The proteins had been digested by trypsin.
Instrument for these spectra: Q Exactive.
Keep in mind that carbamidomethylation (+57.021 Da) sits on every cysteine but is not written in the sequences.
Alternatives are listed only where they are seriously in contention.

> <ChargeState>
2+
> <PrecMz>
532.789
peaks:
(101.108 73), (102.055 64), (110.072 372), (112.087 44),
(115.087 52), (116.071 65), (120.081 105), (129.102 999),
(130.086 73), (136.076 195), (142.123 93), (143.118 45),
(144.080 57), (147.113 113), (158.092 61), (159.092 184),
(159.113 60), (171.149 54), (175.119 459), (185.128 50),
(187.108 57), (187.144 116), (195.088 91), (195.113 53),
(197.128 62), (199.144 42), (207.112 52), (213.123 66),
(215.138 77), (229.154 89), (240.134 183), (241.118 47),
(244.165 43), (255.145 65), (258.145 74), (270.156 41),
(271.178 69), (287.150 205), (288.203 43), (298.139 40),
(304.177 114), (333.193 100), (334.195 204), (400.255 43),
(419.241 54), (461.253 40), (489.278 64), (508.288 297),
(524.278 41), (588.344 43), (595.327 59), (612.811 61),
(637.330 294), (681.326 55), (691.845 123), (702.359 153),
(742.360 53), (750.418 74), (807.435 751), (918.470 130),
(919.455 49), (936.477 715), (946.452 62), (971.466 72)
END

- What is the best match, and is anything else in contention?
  {"KEGIEGYIR": "99%"}

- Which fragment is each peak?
  807.44 y7, 936.48 y8, 175.12 y1, 508.29 y4, 637.33 y5, 136.08 Y immonium, 240.13 b2-18, 918.47 y8-18, 258.15 b2, 750.42 y6, 101.11 a1, 271.18 y2-17, 102.06 E immonium, 158.09 y1-17, 919.46 y8-17, 241.12 b2-17, 112.09 R-17 immonium, 288.20 y2, 524.28 p-17^2, 298.14 b3-17